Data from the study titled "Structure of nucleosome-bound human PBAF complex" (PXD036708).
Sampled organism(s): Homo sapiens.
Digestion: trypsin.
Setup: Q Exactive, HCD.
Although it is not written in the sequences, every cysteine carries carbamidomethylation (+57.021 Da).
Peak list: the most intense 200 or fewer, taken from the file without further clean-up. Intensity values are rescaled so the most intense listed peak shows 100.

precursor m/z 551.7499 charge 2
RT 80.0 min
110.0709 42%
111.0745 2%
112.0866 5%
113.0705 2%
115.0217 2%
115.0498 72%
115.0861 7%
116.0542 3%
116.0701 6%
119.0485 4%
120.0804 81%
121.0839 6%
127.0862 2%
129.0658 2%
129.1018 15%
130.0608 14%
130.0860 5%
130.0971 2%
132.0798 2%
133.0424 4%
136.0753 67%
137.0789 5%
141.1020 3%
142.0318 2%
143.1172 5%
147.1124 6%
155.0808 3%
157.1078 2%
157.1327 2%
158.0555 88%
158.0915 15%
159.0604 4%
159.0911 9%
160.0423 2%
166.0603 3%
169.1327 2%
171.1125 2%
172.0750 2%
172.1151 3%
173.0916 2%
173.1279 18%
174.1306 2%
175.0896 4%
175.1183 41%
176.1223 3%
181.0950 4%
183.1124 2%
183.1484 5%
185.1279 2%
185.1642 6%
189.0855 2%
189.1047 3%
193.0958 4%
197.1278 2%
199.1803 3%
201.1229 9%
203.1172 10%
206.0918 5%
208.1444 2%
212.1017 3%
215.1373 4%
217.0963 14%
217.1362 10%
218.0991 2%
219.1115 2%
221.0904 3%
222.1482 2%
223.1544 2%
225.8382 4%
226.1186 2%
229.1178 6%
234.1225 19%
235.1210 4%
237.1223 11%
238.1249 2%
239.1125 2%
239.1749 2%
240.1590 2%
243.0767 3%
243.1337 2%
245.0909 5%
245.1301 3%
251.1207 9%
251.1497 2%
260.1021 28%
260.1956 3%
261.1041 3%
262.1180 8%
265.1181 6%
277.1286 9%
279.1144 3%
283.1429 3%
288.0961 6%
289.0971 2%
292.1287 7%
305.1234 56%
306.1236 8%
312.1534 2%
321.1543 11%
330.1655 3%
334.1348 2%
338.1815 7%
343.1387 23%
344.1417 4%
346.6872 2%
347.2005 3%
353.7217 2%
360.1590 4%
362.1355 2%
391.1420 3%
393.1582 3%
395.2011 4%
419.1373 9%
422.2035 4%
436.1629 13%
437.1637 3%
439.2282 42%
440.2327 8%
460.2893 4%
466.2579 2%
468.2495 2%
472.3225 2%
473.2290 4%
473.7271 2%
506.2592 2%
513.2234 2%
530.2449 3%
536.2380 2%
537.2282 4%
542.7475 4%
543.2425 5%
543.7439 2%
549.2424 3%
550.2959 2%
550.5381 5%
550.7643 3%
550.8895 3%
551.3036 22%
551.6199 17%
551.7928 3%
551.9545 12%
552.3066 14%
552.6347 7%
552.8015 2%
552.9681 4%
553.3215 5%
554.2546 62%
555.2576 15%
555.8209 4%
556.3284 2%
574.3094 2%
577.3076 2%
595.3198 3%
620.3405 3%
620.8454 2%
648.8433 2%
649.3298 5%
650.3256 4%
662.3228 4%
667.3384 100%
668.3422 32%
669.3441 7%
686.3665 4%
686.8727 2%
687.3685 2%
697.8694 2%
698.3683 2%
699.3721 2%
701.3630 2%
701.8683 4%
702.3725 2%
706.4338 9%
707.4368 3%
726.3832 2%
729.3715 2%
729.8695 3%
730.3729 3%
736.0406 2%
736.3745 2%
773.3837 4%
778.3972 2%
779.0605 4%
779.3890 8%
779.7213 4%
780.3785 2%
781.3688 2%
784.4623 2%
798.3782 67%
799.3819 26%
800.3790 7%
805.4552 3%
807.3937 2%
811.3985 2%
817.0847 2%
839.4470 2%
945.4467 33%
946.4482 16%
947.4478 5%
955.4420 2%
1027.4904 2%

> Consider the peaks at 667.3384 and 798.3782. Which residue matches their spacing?
The distance between the peaks is 131.0398, which fits the residue mass of methionine (M), 131.0405.

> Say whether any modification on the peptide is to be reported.
Affirmative: carbamylation on the N-terminus.

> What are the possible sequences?
(carb)-NFMIDTYR (confidence 85%)

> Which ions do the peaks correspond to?
175.1183 is y1; 338.1815 is y2; 439.2282 is y3; 554.2546 is y4; 667.3384 is y5; 798.3782 is y6; 945.4467 is y7; 473.2290 is y7++; 158.0555 is b1; 305.1234 is b2; 436.1629 is b3; 549.2424 is b4; 157.1078 is y1-H2O; 158.0915 is y1-NH3; 321.1543 is y2-NH3; 422.2035 is y3-NH3; 537.2282 is y4-NH3; 649.3298 is y5-H2O; 288.0961 is b2-NH3; 419.1373 is b3-NH3; 130.0608 is a1; 277.1286 is a2; 542.7475 is parent-H2O++; 543.2425 is parent-NH3++; 201.1229 is internal ID-CO; 217.1362 is internal MI-CO; 229.1178 is internal ID; 237.1223 is internal TY-CO; 245.1301 is internal MI; 251.1207 is internal FM-CO; 265.1181 is internal TY; 279.1144 is internal FM; 312.1534 is internal IDT-H2O; 330.1655 is internal IDT; 360.1590 is internal MID; 112.0866 is imm. R-NH3; 120.0804 is imm. F; 136.0753 is imm. Y; 121.0839 is imm. F isotope; 137.0789 is imm. Y isotope; 159.0604 is b1 isotope; 176.1223 is y1 isotope; 238.1249 is internal TY-CO isotope; 289.0971 is b2-NH3 isotope; 306.1236 is b2 isotope; 437.1637 is b3 isotope; 440.2327 is y3 isotope; 473.7271 is y7++ isotope; 543.7439 is parent-NH3++ isotope; 555.2576 is y4 isotope; 668.3422 is y5 isotope; 669.3441 is y5 2nd isotope; 799.3819 is y6 isotope; 800.3790 is y6 2nd isotope; 946.4482 is y7 isotope; 947.4478 is y7 2nd isotope

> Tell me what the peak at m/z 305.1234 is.
The peak at m/z 305.1234 is b2: the first 2 residues (NF), charge 1+.

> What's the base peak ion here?
Identity of m/z 667.3384: y5 - the last 5 residues (IDTYR), charge 1+.

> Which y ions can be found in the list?
y1, y2, y3, y4, y5, y6 and y7.

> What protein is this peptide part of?
SWI/SNF complex subunit SMARCC1 (SMARCC1, Q92922), residues 492 to 499 (other genes whose proteins hold it: 1).